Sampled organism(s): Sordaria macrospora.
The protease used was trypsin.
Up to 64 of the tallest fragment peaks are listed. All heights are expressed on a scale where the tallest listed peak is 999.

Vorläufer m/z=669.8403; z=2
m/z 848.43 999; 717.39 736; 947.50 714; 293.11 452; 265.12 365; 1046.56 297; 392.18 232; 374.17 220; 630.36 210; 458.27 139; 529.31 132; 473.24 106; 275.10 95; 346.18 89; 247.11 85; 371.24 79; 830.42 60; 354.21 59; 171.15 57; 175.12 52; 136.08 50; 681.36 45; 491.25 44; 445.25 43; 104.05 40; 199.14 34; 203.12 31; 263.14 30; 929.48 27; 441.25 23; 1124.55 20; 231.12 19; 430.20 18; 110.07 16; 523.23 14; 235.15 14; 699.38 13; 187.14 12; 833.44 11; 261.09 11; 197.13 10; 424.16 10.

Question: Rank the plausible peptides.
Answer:
1. EYVVMSTASPVR: very high, 99%

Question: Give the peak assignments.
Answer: 104.05 (imm M) | 136.08 (imm Y) | 171.15 (int. VV-28) | 175.12 (y1) | 197.13 (int. PV) | 199.14 (int. VV) | 203.12 (int. VM-28) | 231.12 (int. VM) | 235.15 (int. YV-28) | 263.14 (int. YV) | 265.12 (a2) | 275.10 (b2-18) | 293.11 (b2) | 354.21 (y3-17) | 371.24 (y3) | 374.17 (b3-18) | 392.18 (b3) | 441.25 (y4-17) | 458.27 (y4) | 473.24 (b4-18) | 491.25 (b4) | 529.31 (y5) | 630.36 (y6) | 699.38 (y7-18) | 717.39 (y7) | 830.42 (y8-18) | 848.43 (y8) | 929.48 (y9-18) | 947.50 (y9) | 1046.56 (y10)

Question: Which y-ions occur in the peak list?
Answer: y1, y3, y4, y5, y6, y7, y8, y9 and y10.

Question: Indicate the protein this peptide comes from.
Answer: Uncharacterized protein (SMACR_07603, A0A8S8ZY62), residues 287 to 298.